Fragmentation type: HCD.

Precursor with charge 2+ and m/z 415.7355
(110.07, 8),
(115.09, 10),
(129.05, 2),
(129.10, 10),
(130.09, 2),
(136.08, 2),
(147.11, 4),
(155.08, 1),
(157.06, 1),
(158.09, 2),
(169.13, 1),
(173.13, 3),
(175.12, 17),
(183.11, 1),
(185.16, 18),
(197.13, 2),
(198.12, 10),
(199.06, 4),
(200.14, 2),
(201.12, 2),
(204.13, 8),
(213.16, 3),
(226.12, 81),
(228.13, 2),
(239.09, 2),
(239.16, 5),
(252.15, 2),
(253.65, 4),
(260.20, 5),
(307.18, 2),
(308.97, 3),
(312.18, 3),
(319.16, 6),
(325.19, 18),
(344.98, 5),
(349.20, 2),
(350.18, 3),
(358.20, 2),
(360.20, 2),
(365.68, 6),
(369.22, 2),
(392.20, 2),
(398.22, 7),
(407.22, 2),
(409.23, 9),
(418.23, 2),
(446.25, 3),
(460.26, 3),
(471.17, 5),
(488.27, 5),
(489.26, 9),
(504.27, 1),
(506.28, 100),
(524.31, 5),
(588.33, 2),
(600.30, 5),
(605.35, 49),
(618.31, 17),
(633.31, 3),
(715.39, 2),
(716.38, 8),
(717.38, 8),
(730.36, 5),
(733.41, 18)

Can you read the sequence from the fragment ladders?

The 2+ precursor ion, m/z 415.7355, has neutral mass 829.456 Da.

Here is the y series, read from the C-terminus and starting from water plus a proton (19.018):
y1 175.12: +156.10 = R
y2 312.18: +137.06 = H
y3 409.23: +97.05 = P
y4 506.28: +97.05 = P
y5 605.35: +99.07 = V
y6 733.41: +128.06 = Q
From the last y ion to the intact peptide (MH+): 97.05 = P

b ladder as read from the N-terminus, with a proton (1.007) as the base:
b2 226.12: +225.11 = a gap consistent with P + Q
b3 325.19: +99.07 = V

The match is PQVPPHR (calculated mass 829.456 Da).

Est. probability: 99%
Labelled peaks:
| m/z | ion |
|---|---|
| 506.28 | y4 |
| 226.12 | b2 |
| 605.35 | y5 |
| 325.19 | b3 |
| 733.41 | y6 |
| 175.12 | y1 |
| 198.12 | a2 |
| 489.26 | y4-NH3 |
| 409.23 | y3 |
| 716.38 | y6-NH3 |
| 110.07 | imm(H) |
| 488.27 | y4-H2O |
| 253.65 | y4 2+ |
| 312.18 | y2 |
| 200.14 | internal QV-CO |
| 588.33 | y5-NH3 |
| 407.22 | precursor-NH3 2+ |
| 228.13 | internal QV |
| 392.20 | y3-NH3 |
| 197.13 | internal VP |
| 158.09 | y1-NH3 |
| 307.18 | b3-H2O |
| 169.13 | internal VP-CO |